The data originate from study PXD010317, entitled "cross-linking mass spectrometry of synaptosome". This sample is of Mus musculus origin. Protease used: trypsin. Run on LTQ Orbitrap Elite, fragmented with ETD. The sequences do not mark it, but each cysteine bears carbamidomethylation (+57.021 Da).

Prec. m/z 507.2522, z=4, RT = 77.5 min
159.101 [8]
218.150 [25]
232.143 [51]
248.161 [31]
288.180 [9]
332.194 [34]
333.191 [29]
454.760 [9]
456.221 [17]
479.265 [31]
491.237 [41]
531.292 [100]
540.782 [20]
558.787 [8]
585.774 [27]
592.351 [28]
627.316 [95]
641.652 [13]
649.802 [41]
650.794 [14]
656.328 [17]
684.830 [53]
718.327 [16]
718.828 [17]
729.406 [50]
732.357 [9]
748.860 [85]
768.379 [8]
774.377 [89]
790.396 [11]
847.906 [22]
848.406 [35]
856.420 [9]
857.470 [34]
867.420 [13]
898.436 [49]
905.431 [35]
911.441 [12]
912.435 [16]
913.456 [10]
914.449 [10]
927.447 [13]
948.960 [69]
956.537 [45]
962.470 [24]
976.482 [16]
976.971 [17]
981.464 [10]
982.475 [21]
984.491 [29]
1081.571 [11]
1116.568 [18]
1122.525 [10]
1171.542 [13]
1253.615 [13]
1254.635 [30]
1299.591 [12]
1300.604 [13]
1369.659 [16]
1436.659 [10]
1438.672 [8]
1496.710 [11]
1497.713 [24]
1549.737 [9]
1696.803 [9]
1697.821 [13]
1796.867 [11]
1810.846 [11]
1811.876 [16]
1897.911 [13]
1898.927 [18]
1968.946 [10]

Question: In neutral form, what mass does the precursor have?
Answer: 2024.980 Da, obtained as 4 × (m/z − 1.00728).

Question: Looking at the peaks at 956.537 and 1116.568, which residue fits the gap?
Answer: The gap amounts to 160.031; the matching residue is cysteine (C) with carbamidomethylation at residue mass 160.031.

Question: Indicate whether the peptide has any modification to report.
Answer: No reportable modification.

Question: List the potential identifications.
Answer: SINFLHQVCHDQTPTTK
Chance of being right: 99%

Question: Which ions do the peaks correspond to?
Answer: c2+ at 218.15 | z2+ at 232.14 | y2+ at 248.16 | c3+ at 332.19 | z3+ at 333.19 | z8++ at 456.22 | c4+ at 479.27 | z5+ at 531.29 | c9++ at 558.79 | z10++ at 585.77 | c5+ at 592.35 | c10++ at 627.32 | z16+++ at 641.65 | z11++ at 649.80 | c11++ at 684.83 | z12++ at 718.33 | z12++ isotope at 718.83 | c6+ at 729.41 | c12++ at 748.86 | z7+ at 774.38 | y7+ at 790.40 | c14++ at 847.91 | z14++ at 848.41 | c7+ at 857.47 | c15++ at 898.44 | z15++ at 905.43 | z8+ at 911.44 | c16++ at 948.96 | c8+ at 956.54 | c9+ at 1116.57 | z10+H+ at 1171.54 | c10+ at 1253.62 | z12+H+ at 1436.66 | c12+ at 1496.71

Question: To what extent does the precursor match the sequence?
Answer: The calculated m/z comes out at 507.2507, for an error of +2.9 ppm.

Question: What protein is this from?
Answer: Gamma-tubulin complex component 3 (Tubgcp3, P58854), residues 487 to 503; it is shared, with other genes numbering 1.

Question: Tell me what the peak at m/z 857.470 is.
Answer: The peak at m/z 857.470 comes from c7+, that is, the first 7 residues (SINFLHQ), charge 1+.

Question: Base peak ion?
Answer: The ion z5+ accounts for m/z 531.292: the last 5 residues (TPTTK), charge 1+.